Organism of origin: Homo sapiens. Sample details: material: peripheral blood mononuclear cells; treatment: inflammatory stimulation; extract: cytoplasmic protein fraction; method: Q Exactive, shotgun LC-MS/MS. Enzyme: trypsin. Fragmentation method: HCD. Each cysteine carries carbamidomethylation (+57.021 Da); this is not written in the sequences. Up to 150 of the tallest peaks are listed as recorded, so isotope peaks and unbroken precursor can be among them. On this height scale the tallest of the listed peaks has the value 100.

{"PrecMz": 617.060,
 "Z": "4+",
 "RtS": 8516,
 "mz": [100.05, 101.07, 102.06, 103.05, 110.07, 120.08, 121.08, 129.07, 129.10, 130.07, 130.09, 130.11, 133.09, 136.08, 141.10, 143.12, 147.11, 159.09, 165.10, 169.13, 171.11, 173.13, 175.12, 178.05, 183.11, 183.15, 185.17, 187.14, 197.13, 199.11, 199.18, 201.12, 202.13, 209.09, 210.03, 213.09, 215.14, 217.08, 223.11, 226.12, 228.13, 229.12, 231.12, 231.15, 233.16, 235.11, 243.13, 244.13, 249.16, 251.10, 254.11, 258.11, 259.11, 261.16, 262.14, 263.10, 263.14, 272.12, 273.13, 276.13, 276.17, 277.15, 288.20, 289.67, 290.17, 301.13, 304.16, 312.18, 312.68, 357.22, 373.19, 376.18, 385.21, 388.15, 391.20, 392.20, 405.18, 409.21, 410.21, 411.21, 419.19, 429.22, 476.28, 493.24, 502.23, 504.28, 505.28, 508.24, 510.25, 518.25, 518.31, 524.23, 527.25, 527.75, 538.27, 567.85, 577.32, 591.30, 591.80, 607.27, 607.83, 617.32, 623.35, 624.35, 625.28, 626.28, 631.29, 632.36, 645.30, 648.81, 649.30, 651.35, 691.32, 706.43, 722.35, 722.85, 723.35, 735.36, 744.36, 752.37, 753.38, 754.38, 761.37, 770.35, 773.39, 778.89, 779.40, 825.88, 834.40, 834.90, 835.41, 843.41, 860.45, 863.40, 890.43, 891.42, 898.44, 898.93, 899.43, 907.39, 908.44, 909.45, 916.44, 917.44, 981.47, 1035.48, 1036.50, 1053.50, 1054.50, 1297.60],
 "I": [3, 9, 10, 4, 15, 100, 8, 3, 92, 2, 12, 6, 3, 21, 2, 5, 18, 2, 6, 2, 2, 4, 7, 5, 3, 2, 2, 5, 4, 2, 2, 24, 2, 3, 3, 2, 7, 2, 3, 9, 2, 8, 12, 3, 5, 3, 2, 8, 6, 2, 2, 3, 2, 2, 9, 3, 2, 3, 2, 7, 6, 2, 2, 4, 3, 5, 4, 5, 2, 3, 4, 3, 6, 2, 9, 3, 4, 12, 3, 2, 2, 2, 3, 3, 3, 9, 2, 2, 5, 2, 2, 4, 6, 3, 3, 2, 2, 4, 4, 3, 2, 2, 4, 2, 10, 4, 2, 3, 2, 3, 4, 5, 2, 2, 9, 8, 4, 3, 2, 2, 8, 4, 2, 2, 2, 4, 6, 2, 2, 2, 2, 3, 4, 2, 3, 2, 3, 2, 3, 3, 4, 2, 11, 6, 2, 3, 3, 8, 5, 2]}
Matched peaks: 147.11 -> y1, 262.14 -> y2, 409.21 -> y3, 625.28 -> y5, 753.38 -> y6, 916.44 -> y7, 1053.50 -> y8, 527.25 -> y8^2, 591.30 -> y9^2, 648.81 -> y10^2, 722.35 -> y11^2, 778.89 -> y12^2, 843.41 -> y13^2, 276.17 -> b2, 391.20 -> b3, 504.28 -> b4, 651.35 -> b5, 129.10 -> y1-H2O, 130.09 -> y1-NH3, 244.13 -> y2-H2O, 607.27 -> y5-H2O, 735.36 -> y6-H2O, 898.44 -> y7-H2O, 1035.48 -> y8-H2O, 518.25 -> y8-H2O^2, 834.40 -> y13-H2O^2, 373.19 -> b3-H2O, 476.28 -> a4, 201.12 -> internal-DI-CO, 215.14 -> internal-EI-CO, 217.08 -> internal-TD, 229.12 -> internal-DI, 233.16 -> internal-IF-CO, 235.11 -> internal-FD-CO, 243.13 -> internal-EI, 258.11 -> internal-QE, 261.16 -> internal-IF, 263.10 -> internal-FD, 273.13 -> internal-HY-CO, 276.13 -> internal-FQ, 301.13 -> internal-HY, 357.22 -> internal-KDI, 376.18 -> internal-DIF, 405.18 -> internal-FQE, 429.22 -> internal-KHY, 508.24 -> internal-YKTD, 101.07 -> imm(Q), 102.06 -> imm(E), 110.07 -> imm(H), 120.08 -> imm(F), 136.08 -> imm(Y), 121.08 -> imm(F) M+1, 130.11 -> y1-H2O M+1, 202.13 -> internal-DI-CO M+1, 263.14 -> y2 M+1, 392.20 -> b3 M+1, 410.21 -> y3 M+1, 591.80 -> y9^2 M+1, 626.28 -> y5 M+1, 722.85 -> y11^2 M+1, 723.35 -> y11^2 M+2, 754.38 -> y6 M+1, 779.40 -> y12^2 M+1, 834.90 -> y13-H2O^2 M+1, 835.41 -> y13-H2O^2 M+2, 917.44 -> y7 M+1, 1036.50 -> y8-H2O M+1, 1054.50 -> y8 M+1
Match: FKDIFQEIFDKHYKTDFDK with an M+1 precursor [90%]
Modifications: none
Formula: C117H166N26O33
Share of listed intensity explained: 70%
Neutral mass: 2464.211 Da (M+1 peak)
Order taken from the database: F1-K2, T15-D16